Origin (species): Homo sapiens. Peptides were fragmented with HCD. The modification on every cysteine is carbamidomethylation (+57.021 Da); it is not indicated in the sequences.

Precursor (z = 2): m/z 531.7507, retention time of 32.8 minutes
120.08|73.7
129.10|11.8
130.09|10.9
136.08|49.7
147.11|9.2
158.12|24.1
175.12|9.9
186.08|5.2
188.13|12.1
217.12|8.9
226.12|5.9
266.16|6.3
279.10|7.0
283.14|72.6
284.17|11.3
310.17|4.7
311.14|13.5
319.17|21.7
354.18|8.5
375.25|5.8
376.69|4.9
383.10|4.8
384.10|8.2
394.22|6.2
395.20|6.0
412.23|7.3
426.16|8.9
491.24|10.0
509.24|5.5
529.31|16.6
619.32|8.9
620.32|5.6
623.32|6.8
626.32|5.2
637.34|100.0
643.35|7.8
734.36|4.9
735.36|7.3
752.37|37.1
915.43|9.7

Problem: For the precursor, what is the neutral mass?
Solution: It comes to 1061.487 Da, via (m/z − 1.00728) × 2.

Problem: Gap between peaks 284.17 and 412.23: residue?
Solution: Here the gap is 128.06, a match for glutamine (Q) with its residue mass of 128.06.

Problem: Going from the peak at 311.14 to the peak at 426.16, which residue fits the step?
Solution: The distance between the peaks is 115.02, which fits the residue mass of aspartate (D), 115.03.

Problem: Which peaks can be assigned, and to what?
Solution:
y_1 +K	147.11
y_2 +H	284.17
y_3 +Q	412.23
y_5 +PQ	637.34
y_5(2+)	319.17
y_6 +D	752.37
y_6(2+)	376.69
y_7 +Y	915.43
b_2 +FY	311.14
b_3 +D	426.16
y_1-18	129.10
y_1-17	130.09
y_2-18	266.16
y_3-18	394.22
y_3-17	395.20
y_5-17	620.32
y_6-18	734.36
a_2	283.14
internal-PQ	226.12
internal-YD	279.10
internal-PQQ	354.18
internal-PQQH	491.24
imm(F)	120.08
imm(Y)	136.08

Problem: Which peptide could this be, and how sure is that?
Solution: FYDPQQHK
Confidence: high

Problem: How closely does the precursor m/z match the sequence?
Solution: Error -5.8 ppm vs. calculated m/z 531.7538.

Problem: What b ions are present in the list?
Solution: b2 and b3.

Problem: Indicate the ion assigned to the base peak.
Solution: m/z 637.34: y_5, the last 5 residues (PQQHK), charge 1+.